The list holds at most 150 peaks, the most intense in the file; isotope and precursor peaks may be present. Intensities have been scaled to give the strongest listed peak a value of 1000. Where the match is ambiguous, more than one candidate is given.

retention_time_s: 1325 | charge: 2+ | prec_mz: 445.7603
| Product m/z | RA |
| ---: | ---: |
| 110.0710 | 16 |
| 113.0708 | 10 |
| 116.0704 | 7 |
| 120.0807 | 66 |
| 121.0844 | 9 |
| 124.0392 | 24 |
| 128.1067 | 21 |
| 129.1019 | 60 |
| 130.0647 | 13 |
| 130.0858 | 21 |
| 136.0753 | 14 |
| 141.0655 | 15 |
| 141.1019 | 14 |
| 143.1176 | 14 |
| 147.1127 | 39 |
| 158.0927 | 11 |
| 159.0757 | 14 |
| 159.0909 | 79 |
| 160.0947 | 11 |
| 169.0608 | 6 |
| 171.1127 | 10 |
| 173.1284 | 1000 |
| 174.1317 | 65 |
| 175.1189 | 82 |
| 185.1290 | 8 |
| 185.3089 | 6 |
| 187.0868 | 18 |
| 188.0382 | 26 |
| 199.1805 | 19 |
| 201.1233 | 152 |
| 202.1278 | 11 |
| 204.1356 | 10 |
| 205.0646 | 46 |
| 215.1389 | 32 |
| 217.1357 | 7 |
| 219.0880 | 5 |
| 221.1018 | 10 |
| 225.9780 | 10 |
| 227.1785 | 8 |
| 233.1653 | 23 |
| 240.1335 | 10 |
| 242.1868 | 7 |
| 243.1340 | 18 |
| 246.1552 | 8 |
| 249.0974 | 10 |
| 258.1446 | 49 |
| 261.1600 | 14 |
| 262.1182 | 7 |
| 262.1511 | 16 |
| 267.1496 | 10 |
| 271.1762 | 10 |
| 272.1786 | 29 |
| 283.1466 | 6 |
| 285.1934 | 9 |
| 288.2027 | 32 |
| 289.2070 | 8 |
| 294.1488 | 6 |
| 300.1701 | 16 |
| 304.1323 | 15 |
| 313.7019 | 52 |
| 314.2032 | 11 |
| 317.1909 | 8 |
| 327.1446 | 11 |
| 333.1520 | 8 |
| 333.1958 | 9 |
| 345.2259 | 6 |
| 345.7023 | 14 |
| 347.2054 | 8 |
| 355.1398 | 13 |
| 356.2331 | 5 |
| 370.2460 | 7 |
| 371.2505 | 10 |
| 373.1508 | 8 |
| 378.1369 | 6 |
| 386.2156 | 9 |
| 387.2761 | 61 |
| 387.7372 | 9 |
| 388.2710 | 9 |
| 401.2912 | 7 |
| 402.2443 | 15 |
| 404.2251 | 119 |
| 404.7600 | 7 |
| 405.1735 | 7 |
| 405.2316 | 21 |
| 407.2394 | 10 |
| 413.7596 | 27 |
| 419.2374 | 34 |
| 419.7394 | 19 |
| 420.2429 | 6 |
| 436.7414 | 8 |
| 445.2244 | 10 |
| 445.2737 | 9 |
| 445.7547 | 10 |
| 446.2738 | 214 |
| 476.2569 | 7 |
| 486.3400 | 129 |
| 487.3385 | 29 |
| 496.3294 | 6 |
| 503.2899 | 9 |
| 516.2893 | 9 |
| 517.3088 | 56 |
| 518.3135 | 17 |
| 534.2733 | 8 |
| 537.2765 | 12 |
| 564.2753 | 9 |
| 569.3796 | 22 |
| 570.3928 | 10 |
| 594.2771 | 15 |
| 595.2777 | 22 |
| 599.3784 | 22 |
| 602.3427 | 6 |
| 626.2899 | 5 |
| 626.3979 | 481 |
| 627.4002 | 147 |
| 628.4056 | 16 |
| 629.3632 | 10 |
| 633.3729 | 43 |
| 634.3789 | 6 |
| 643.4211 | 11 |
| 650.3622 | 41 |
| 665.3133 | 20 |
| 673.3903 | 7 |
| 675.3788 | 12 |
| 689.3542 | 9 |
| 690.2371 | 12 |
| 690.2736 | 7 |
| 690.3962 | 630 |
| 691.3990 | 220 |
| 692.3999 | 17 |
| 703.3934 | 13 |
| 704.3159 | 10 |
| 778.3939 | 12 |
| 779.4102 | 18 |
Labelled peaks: y1 +R at 175.1189 | y2 +I at 288.2027 | y4 +VV at 486.3400 | y5 +M(ox) at 633.3729 | y5++ at 317.1909 | y6 +G at 690.3962 | y6++ at 345.7023 | y7++ +I at 402.2443 | b2 +SI at 201.1233 | b3 +G at 258.1446 | y1-NH3 at 158.0927 | y2-NH3 at 271.1762 | y3-NH3 at 370.2460 | y5-CH4SO at 569.3796 | y5-CH4SO++ at 285.1934 | y6-CH4SO at 626.3979 | y6-CH4SO++ at 313.7019 | b3-H2O at 240.1335 | a2 at 173.1284 | precursor-CH4SO++ at 413.7596 | internal IG-CO at 143.1176 | internal IG at 171.1127 | internal GM(ox) at 205.0646 | internal GM(ox)V at 304.1323 | a2 13C at 174.1317 | b2 13C at 202.1278 | y2 13C at 289.2070 | y6-CH4SO++ 13C at 314.2032 | y4 13C at 487.3385 | y6-CH4SO 13C at 627.4002 | y6-CH4SO 13C2 at 628.4056 | y5 13C at 634.3789 | y6 13C at 691.3990 | y6 13C2 at 692.3999
Sequence: SIGM(ox)VVIR
Estimated confidence: very high
Chemical formula: C38H71N11O11S
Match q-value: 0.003
Cleavage: one end was not made by the enzyme
Stretches of unproven order: none

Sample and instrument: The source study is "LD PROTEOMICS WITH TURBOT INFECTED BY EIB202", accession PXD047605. Origin (species): Scophthalmus maximus. Recorded for this sample: material: liver lipid droplets; time: 48 hours post-injection; treatment: PBS injection (control). Proteins were proteolysed with trypsin. Peptides were fragmented with HCD and the spectra were recorded on Q Exactive HF.